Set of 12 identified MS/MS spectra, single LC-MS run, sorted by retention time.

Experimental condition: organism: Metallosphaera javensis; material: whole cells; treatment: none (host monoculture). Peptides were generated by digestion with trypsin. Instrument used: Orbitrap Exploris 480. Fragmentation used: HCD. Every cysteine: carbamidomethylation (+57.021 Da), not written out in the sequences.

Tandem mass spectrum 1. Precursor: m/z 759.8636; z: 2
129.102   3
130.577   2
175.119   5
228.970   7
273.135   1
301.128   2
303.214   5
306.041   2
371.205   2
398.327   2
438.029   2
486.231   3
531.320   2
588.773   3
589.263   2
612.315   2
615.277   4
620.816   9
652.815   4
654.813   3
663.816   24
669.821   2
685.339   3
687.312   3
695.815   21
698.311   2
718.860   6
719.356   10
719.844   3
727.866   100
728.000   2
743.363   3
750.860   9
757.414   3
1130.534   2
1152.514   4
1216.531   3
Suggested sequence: VDRDEM(ox)PELDRK, good
Calculated monoisotopic mass: 1517.7144 Da | Intensity explained: 59% | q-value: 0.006 | Observed mass: 1517.713 Da | Residues whose order the peaks leave open: V1-D2, P7-E8, L9-D10, R11-K12
Ion assignments: 129.10: y1-H2O; 303.21: y2; 371.21: b3; 486.23: b4; 531.32: y4; 615.28: b5; 620.82: y10-CH4SO++; 652.82: y10++; 698.31: b6-CH4SO; 727.87: precursor-CH4SO++; 750.86: precursor-H2O++; 757.41: y6; 1130.53: y9-H2O; 1152.51: b10-CH4SO; 1216.53: b10

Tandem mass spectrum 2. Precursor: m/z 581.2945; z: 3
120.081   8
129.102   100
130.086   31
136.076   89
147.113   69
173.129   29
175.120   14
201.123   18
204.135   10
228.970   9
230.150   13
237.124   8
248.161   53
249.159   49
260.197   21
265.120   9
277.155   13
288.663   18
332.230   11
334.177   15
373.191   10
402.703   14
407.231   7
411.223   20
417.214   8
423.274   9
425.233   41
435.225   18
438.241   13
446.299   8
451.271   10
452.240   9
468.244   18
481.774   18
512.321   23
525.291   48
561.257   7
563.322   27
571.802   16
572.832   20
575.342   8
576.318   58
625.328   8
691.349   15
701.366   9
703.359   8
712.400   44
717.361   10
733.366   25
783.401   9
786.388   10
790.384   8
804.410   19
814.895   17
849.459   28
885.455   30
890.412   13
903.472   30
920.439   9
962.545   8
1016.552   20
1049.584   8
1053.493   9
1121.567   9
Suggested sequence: IYTDKDTTLDPM(ox)KGK, firm
Calculated monoisotopic mass: 1740.8604 Da | Intensity explained: 42% | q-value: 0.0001 | Observed mass: 1740.862 Da | Residues whose order the peaks leave open: T3-D4, K5-L9, P11-M12
Ion assignments: 129.10: y1-H2O; 130.09: y1-NH3; 136.08: immonium Y; 147.11: y1; 204.14: y2; 249.16: a2; 277.16: b2; 288.66: y5++; 332.23: y3; 373.19: int PM(ox)K; 512.32: y5-CH4SO; 576.32: y5; 625.33: y11++; 691.35: y6; 701.37: y13-CH4SO++; 733.37: y13++; 814.90: y14++; 920.44: b8-H2O

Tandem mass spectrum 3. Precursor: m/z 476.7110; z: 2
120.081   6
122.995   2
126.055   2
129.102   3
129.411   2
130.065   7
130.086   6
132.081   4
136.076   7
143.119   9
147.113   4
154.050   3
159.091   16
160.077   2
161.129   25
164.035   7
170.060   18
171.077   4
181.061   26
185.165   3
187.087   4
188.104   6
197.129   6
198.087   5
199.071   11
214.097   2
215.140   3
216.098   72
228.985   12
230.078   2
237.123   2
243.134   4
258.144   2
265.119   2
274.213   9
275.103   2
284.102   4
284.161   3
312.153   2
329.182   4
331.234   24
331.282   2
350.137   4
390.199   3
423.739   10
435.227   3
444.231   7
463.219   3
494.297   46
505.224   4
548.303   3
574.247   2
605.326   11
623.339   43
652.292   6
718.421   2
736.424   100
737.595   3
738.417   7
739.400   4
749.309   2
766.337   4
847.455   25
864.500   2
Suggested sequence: WNFDNEK, good
Calculated monoisotopic mass: 951.4086 Da | Intensity explained: 10% | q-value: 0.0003 | Observed mass: 951.407 Da | Residues whose order the peaks leave open: N5-E6
Ion assignments: 120.08: immonium F; 129.10: y1-H2O; 130.09: y1-NH3; 147.11: y1; 159.09: immonium W; 258.14: y2-H2O; 284.10: b2-NH3; 390.20: y3; 505.22: y4; 652.29: y5; 749.31: y6-NH3; 766.34: y6

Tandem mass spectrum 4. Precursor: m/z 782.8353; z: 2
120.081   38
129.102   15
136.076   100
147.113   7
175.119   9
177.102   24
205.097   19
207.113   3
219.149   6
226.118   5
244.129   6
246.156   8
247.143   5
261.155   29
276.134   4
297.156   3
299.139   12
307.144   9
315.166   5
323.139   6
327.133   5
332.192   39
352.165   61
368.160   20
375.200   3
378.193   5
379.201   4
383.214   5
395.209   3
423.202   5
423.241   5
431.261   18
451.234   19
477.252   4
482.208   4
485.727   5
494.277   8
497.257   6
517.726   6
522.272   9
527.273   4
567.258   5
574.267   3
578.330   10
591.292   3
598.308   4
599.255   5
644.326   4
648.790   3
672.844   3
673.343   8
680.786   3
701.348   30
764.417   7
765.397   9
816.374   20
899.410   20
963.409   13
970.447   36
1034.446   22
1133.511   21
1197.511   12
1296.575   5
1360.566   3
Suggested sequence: GFYYAM(ox)DGFNHAR, firm
Calculated monoisotopic mass: 1563.6565 Da | Intensity explained: 58% | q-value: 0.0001 | Observed mass: 1563.656 Da | Residues whose order the peaks leave open: G1-F2
Ion assignments: 120.08: immonium F; 136.08: immonium Y; 175.12: y1; 177.10: a2; 205.10: b2; 246.16: y2; 299.14: int YY-CO; 327.13: int YY; 368.16: b3; 383.21: y3; 482.21: y8++; 485.73: y9-CH4SO++; 497.26: y4; 517.73: y9++; 567.26: y10-CH4SO++; 599.26: y10++; 644.33: y5; 648.79: y11-CH4SO++; 680.79: y11++; 701.35: y6; 816.37: y7; 899.41: y8-CH4SO; 963.41: y8; 970.45: y9-CH4SO; 1034.45: y9; 1133.51: y10-CH4SO; 1197.51: y10; 1296.58: y11-CH4SO; 1360.57: y11

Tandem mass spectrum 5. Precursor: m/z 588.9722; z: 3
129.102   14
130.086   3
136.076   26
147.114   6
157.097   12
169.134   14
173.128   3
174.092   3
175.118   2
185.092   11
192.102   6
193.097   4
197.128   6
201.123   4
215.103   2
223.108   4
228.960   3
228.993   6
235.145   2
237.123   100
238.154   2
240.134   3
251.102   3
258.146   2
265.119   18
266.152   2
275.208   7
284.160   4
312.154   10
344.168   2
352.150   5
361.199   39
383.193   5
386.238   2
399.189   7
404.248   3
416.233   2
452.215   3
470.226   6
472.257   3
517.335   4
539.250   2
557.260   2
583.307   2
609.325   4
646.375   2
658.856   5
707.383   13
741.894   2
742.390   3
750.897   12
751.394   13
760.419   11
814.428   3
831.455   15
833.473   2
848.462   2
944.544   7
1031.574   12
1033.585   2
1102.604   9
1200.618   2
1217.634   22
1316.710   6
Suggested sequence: TYSPVDASLANELEKK, firm
Calculated monoisotopic mass: 1763.8941 Da | Intensity explained: 84% | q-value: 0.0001 | Observed mass: 1763.895 Da | Residues whose order the peaks leave open: T1-Y2
Ion assignments: 129.10: y1-H2O; 130.09: y1-NH3; 136.08: immonium Y; 147.11: y1; 157.10: int SP-CO; 169.13: int PV-CO; 173.13: int SL-CO; 185.09: int SP; 197.13: int PV; 201.12: int SL; 215.10: int VD; 223.11: int YS-CO; 237.12: a2; 240.13: int EK-H2O; 251.10: int YS; 258.15: int EK; 265.12: b2; 266.15: int SPV-H2O; 275.21: y2; 284.16: int SPV; 312.15: int PVD; 352.15: b3; 383.19: int PVDA; 386.24: y3-H2O; 399.19: int SPVD; 404.25: y3; 416.23: y7++; 470.23: int PVDAS; 517.34: y4; 583.31: int PVDASL; 609.33: y11++; 646.38: y5; 658.86: y12++; 707.38: y13++; 741.89: y14-H2O++; 742.39: y14-NH3++; 750.90: y14++; 751.39: y14++ 13C; 760.42: y6; 814.43: y7-NH3; 831.46: y7; 944.54: y8; 1031.57: y9; 1102.60: y10; 1200.62: y11-NH3; 1217.63: y11; 1316.71: y12

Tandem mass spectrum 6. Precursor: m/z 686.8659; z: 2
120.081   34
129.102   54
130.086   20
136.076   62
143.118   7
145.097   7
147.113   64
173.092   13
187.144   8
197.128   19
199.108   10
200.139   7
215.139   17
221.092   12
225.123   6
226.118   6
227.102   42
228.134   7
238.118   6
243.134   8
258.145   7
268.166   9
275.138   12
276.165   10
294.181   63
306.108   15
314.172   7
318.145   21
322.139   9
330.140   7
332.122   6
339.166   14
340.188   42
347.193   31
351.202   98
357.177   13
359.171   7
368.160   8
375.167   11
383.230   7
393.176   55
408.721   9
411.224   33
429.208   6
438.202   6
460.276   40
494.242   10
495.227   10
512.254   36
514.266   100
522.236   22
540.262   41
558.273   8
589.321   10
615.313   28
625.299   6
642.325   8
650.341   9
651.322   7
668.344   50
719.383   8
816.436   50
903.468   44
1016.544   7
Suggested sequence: ELNISPPAVNYR, good
Calculated monoisotopic mass: 1371.7147 Da | Intensity explained: 20% | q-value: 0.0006 | Observed mass: 1371.717 Da | Residues whose order the peaks leave open: E1-L2, P7-R12
Ion assignments: 136.08: immonium Y; 215.14: a2; 225.12: b2-H2O; 243.13: b2; 339.17: b3-H2O; 357.18: b3; 408.72: y7++; 540.26: b5-NH3; 719.38: y6; 816.44: y7; 903.47: y8; 1016.54: y9

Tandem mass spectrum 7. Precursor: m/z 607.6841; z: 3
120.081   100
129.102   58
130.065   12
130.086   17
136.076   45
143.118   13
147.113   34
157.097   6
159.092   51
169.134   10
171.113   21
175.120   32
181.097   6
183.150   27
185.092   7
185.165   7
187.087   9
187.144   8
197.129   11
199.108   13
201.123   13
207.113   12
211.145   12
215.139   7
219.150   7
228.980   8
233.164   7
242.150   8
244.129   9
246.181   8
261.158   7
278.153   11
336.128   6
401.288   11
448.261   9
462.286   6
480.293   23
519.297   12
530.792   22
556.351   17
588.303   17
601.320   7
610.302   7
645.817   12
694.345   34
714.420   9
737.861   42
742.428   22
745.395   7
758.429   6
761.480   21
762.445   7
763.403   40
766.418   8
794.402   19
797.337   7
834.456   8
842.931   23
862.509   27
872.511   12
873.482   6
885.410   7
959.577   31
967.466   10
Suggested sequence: KYEVSVGVPTTTSLLVK, good
Calculated monoisotopic mass: 1820.0295 Da | Intensity explained: 29% | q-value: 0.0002 | Observed mass: 1820.030 Da | Residues whose order the peaks leave open: K1-G7, P9-T10, T11-L15
Ion assignments: 129.10: y1-H2O; 130.09: y1-NH3; 136.08: immonium Y; 147.11: y1; 244.13: int SVG; 246.18: y2; 480.29: y9++; 530.79: b10++; 601.32: int PTTTSL; 745.40: b7-H2O; 761.48: y7; 763.40: b7; 959.58: y9

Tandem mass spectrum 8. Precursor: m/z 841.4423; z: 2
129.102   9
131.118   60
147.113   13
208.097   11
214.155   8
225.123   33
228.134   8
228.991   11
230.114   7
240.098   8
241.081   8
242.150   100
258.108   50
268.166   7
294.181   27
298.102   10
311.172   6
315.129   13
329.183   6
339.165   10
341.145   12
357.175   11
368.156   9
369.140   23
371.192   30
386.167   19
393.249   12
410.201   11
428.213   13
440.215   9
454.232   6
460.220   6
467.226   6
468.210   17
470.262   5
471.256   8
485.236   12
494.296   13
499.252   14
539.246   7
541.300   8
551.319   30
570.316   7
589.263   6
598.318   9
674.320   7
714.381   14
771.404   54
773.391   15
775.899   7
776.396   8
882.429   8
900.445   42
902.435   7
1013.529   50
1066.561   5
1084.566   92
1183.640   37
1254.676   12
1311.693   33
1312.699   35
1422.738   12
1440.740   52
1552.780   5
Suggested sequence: IQEGAVALEGYGTVFK, firm
Calculated monoisotopic mass: 1680.8723 Da | Intensity explained: 75% | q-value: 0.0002 | Observed mass: 1680.870 Da | Residues whose order the peaks leave open: I1-Q2
Ion assignments: 129.10: y1-H2O; 147.11: y1; 214.16: a2; 225.12: b2-NH3; 228.13: int GAV; 230.11: int QE-CO; 240.10: int QE-H2O; 242.15: b2; 258.11: int QE; 294.18: y2; 315.13: int QEG; 357.18: int EGAV; 371.19: b3; 386.17: int QEGA; 393.25: y3; 410.20: b4-H2O; 428.21: b4; 471.26: a5; 494.30: y4; 499.25: b5; 551.32: y5; 598.32: b6; 714.38: y6; 771.40: y7; 775.90: y15-H2O++; 776.40: y15-H2O++ 13C; 882.43: y8-H2O; 900.45: y8; 1013.53: y9; 1066.56: y10-H2O; 1084.57: y10; 1183.64: y11; 1254.68: y12; 1311.69: y13; 1312.70: y13 13C; 1422.74: y14-H2O; 1440.74: y14

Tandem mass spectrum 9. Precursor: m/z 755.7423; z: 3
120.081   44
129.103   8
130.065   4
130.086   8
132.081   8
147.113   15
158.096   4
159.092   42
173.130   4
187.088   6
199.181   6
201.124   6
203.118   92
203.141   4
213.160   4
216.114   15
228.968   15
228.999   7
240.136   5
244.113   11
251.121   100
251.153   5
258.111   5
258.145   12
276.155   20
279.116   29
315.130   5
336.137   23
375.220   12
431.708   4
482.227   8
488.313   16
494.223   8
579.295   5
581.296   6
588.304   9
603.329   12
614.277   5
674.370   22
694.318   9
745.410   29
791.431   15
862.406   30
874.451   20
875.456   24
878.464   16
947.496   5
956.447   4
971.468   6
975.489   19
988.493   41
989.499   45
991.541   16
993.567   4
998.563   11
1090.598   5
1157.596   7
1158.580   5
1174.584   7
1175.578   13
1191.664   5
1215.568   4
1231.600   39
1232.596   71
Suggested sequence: RYAESSPALVTVISPIVGYDK, firm
Calculated monoisotopic mass: 2264.2052 Da | Intensity explained: 18% | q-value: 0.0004 | Observed mass: 2264.205 Da | Residues whose order the peaks leave open: R1-S6, P7-A8, P15-I16, G18-D20
Ion assignments: 129.10: y1-H2O; 130.09: y1-NH3; 147.11: y1; 431.71: b8++; 482.23: y4; 579.30: b11-H2O++; 581.30: y5; 588.30: b11++; 694.32: b6; 791.43: y7; 862.41: b8; 878.46: y8; 947.50: a9; 975.49: b9; 991.54: y9; 1090.60: y10; 1157.60: b11-H2O; 1158.58: b11-NH3; 1191.66: y11
Apparently also in the isolation window: FMGWNEAADLVEK (2+, m/z 755.35): 276.16: y2; 279.12: b2; 336.14: b3; 674.37: y6; 745.41: y7; 874.45: y8; 988.49: y9; 1231.60: y11

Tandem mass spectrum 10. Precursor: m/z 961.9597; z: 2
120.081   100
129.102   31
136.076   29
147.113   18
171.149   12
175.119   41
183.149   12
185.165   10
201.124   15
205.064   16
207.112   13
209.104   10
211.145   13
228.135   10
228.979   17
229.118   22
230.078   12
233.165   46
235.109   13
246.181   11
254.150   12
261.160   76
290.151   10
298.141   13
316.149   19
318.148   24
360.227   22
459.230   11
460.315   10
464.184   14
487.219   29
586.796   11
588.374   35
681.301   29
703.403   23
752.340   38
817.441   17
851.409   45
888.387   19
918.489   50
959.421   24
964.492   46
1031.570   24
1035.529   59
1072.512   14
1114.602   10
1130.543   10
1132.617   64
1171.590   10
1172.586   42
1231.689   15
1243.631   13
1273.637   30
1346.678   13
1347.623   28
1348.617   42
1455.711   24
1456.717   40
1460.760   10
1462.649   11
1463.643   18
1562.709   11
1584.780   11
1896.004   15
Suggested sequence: (pyro)-QDLFYTHAIVAPMYDR, firm
Calculated monoisotopic mass: 1921.9033 Da | Intensity explained: 37% | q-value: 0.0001 | Observed mass: 1921.905 Da | Residues whose order the peaks leave open: Q1-F4, P12-D15
Ion assignments: 120.08: immonium F; 136.08: immonium Y; 175.12: y1; 487.22: b4; 586.80: y10++; 681.30: y5; 752.34: y6; 851.41: y7; 888.39: b7; 959.42: b8; 964.49: y8; 1035.53: y9; 1072.51: b9; 1171.59: b10; 1172.59: y10; 1273.64: y11

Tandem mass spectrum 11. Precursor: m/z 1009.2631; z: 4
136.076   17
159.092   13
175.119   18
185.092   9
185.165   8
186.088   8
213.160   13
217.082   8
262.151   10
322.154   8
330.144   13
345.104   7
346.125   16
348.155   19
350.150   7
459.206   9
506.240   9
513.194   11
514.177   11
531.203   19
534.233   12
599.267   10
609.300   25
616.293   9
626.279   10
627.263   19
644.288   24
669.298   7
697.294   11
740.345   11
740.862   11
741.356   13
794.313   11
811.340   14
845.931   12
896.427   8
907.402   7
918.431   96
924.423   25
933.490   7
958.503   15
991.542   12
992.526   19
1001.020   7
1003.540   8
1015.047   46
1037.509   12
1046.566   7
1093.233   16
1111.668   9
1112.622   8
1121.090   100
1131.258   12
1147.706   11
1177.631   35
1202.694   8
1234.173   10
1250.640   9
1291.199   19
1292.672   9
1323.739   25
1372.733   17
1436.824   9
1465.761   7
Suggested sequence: ANSEEIIPSYWYNIIPDLPKPLPPPRDPPDAEFSR, firm
Calculated monoisotopic mass: 4033.0262 Da | Intensity explained: 74% | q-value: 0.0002 | Observed mass: 4033.023 Da | Residues whose order the peaks leave open: A1-N2, S3-E5, P8-Y10, P16-D17, P19-K20, P21-L22, P23-D27, P28-D30, A31-F33
Ion assignments: 136.08: immonium Y; 159.09: immonium W; 175.12: y1; 185.09: int PS; 186.09: b2; 217.08: int SE; 262.15: y2; 322.15: int YW-CO; 330.14: int PSY-H2O; 346.13: int SEE; 348.16: int PSY; 350.15: int YW; 459.21: int SEEI; 513.19: b5-H2O; 514.18: b5-NH3; 531.20: b5; 534.23: int PSYW; 609.30: y5; 616.29: a6; 626.28: b6-H2O; 627.26: b6-NH3; 644.29: b6; 697.29: int PSYWY; 740.35: b7-NH3; 740.86: y13++; 811.34: int PSYWYN; 845.93: y15++; 918.43: y8; 924.42: b9-NH3; 958.50: y17++; 1015.05: y18++; 1093.23: y28+++; 1121.09: y20++; 1177.63: y21++; 1234.17: y22++; 1291.20: y23++; 1372.73: y24++; 1465.76: y25++

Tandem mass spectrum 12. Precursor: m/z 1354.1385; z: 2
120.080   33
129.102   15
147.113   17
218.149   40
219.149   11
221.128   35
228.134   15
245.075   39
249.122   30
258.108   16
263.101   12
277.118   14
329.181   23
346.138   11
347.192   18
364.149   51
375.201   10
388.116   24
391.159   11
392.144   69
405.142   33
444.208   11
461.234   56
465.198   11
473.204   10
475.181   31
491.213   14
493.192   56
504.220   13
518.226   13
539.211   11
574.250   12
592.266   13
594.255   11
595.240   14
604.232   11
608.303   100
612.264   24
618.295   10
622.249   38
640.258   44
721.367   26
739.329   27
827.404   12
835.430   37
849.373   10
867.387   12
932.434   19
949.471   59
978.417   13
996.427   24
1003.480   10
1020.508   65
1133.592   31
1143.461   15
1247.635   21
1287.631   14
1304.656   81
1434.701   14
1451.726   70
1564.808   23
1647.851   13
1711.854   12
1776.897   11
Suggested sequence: TFDEFVQEM(ox)IFGNLANNIFNEAK, firm
Calculated monoisotopic mass: 2706.2636 Da | Intensity explained: 89% | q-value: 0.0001 | Observed mass: 2706.262 Da | Residues whose order the peaks leave open: T1-F2, N17-I18
Ion assignments: 120.08: immonium F; 129.10: y1-H2O; 147.11: y1; 218.15: y2; 221.13: a2; 228.13: int VQ; 245.08: int DE; 249.12: b2; 258.11: int QE; 263.10: int FD; 277.12: int EF; 329.18: y3-H2O; 346.14: b3-H2O; 347.19: y3; 364.15: b3; 375.20: int FVQ; 391.16: int FNE; 392.14: int FDE; 405.14: int QEM(ox); 444.21: y4-NH3; 461.23: y4; 465.20: a4; 475.18: b4-H2O; 491.21: int DEFV; 493.19: b4; 518.23: int QEM(ox)I; 539.21: int FDEF; 608.30: y5; 612.26: a5; 622.25: b5-H2O; 640.26: b5; 739.33: b6; 835.43: y7; 849.37: b7-H2O; 867.39: b7; 949.47: y8; 978.42: b8-H2O; 996.43: b8; 1003.48: y9-NH3; 1020.51: y9; 1133.59: y10; 1143.46: b9; 1247.64: y11; 1287.63: y12-NH3; 1304.66: y12; 1434.70: y13-NH3; 1451.73: y13; 1564.81: y14; 1647.85: y15-CH4SO; 1711.85: y15; 1776.90: y16-CH4SO